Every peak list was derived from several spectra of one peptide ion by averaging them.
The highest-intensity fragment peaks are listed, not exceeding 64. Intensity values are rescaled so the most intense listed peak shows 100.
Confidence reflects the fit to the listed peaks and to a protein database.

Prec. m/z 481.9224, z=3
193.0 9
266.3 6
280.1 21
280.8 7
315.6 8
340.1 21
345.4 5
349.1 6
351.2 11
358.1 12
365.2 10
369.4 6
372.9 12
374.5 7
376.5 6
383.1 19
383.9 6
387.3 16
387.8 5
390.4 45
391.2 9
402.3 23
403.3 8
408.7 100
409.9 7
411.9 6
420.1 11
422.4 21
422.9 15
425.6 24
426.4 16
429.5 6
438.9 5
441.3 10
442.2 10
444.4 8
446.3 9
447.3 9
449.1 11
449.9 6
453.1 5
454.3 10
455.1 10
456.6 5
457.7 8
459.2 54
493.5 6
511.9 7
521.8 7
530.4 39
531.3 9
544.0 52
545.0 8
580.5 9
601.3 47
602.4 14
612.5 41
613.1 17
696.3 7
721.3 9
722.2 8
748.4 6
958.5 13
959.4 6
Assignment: GYHKPIM(ox)AAGGIGR
Match probability: 0.99
Backbone bonds with an ion: 8 of 13
Species: Schizosaccharomyces pombe
Ion assignments:
a2: 193.0
b3-H2O: 340.1
b3: 358.1
y4: 402.3
y4 M+1: 403.3
y12^3: 408.7
b7^2: 422.4
y5-H2O: 441.3
y5-NH3: 442.2
b8^2: 457.7
y5: 459.2
b10^2: 521.8
y6: 530.4
y6 M+1: 531.3
y11^2: 544.0
y7: 601.3
y7 M+1: 602.4
y12^2: 612.5
b6: 696.3
y8: 748.4
y10: 958.5
y10 M+1: 959.4

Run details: Derived from Schizosaccharomyces pombe. For these spectra the fragmentation method was CID. The fragment scans are low resolution (about ±0.5 m/z).